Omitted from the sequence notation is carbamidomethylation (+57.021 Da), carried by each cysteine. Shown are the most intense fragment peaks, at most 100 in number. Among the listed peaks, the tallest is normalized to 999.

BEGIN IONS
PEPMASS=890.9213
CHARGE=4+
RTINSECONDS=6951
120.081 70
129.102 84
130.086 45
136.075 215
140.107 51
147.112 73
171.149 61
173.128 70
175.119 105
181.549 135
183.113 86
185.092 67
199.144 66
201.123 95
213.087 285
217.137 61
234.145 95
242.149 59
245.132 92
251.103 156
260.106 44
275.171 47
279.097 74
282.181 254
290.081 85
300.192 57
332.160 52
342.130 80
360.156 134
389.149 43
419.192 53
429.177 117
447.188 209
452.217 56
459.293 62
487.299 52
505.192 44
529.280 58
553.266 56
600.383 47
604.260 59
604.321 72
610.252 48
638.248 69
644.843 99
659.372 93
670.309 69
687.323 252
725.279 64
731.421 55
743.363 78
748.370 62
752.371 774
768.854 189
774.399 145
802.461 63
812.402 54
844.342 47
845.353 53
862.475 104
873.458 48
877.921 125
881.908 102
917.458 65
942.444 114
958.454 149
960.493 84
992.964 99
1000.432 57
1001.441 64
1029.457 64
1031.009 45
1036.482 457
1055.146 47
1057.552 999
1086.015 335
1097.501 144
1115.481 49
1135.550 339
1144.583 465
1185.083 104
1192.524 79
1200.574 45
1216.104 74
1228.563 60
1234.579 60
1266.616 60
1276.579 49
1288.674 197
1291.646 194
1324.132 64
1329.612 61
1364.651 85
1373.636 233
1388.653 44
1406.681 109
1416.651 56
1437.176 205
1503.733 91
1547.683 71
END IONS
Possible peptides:
1) VTVVCEPEDYVVVSTEMQSSESKDTSLETRR	99%
Elemental formula: C147H242N40O58S2
Monoisotopic mass: 3559.6658 Da
Error: -2.7 ppm
Backbone bonds with an ion: 17 of 30
Taxon: Homo sapiens
Residues the ladder does not order: V1-T2, V4-E6, S19-D24, T25-R30
Annotation: Y immonium = 136.075, a2+ = 173.128, y1+ = 175.119, b2-H2O+ = 183.113, b2+ = 201.123, b3-H2O+ = 282.181, b3+ = 300.192, int. PED = 342.130, int. VCE = 389.149, int. PEDY = 505.192, int. PEDYV = 604.260, y13++ = 748.370, y14++ = 812.402, y7+ = 862.475, y15++ = 877.921, y16++ = 942.444, y25+++ = 958.454, y17++ = 992.964, b9+ = 1029.457, y18++ = 1036.482, y19++ = 1086.015, y20++ = 1135.550, y21++ = 1185.083, b10+ = 1192.524, y22++ = 1266.616, y23++ = 1324.132, y24++ = 1388.653, y25++ = 1437.176

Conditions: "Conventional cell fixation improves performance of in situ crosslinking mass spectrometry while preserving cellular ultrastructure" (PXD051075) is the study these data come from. Organisms in this study: Escherichia coli and Homo sapiens. The sample: strain: A549; material: cells; treatment: no fixation; dose: 1 mM labeling reagent; time: 30 min labeling; medium: Ham's F-12K with 10% FBS. Proteins were proteolysed with trypsin. Instrument: Orbitrap Eclipse, HCD.